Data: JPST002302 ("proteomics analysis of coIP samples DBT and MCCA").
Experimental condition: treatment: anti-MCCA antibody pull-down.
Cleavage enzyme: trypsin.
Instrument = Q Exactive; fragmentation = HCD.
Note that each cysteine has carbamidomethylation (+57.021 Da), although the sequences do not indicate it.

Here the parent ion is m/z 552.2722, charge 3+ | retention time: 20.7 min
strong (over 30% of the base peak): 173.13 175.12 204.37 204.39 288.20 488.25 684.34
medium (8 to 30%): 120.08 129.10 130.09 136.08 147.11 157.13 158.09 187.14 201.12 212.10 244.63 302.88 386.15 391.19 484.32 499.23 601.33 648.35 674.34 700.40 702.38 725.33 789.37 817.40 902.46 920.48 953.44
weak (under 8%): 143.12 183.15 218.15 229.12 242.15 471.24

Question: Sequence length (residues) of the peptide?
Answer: Residue count: 14.

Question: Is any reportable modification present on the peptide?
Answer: Yep: oxidation on M1.

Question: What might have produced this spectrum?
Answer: M[Oxidation]THLPELDTLPSER
Assignment confidence: 99%
Alternative assignments: -

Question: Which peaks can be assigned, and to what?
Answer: 158.09 (y(1)-NH3), 175.12 (y(1)), 244.63 (y(4)^2+), 386.15 (b(3)), 391.19 (y(3)), 471.24 (a(4)), 488.25 (y(4)), 499.23 (b(4)), 601.33 (y(5)), 702.38 (y(6)), 725.33 (b(6)), 817.40 (y(7)), 953.44 (b(8))